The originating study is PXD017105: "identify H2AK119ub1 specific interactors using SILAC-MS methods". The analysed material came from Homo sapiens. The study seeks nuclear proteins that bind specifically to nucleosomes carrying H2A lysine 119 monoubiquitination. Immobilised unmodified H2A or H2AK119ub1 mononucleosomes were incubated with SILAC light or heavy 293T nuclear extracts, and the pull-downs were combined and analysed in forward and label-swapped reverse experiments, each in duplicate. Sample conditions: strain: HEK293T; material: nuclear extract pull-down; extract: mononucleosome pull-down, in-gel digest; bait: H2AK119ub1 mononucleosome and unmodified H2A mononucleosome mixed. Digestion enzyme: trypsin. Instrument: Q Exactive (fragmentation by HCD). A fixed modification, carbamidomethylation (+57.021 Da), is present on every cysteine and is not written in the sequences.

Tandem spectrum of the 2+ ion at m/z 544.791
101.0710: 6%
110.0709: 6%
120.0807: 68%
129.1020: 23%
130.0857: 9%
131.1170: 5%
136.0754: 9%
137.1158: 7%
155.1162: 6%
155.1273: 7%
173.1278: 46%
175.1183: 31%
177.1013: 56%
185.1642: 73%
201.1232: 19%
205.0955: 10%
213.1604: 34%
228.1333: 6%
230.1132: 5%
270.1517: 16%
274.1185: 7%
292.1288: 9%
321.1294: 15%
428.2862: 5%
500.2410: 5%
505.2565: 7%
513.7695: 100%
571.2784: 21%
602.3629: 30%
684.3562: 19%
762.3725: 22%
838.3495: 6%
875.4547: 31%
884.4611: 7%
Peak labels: 155.1273: y1; 270.1517: y2; 500.2410: y4; 571.2784: y5; 684.3562: y6; 205.0955: b2; 292.1288: b3; 137.1158: y1-H2O; 274.1185: b3-H2O; 177.1013: a2; 120.0807: immonium F
Peptide: GFSLLATEDK[+8.0142] [0.99]
Mods: a heavy SILAC label on K10; Calculated mass: 1087.5641 Da; Share of listed intensity explained: 31%; Cleavages seen: 7 of 9; From protein: Poly [ADP-ribose] polymerase 1 (PARP1, P09874); Residues: 183-192; Organism: Homo sapiens; Measured neutral mass: 1087.567 Da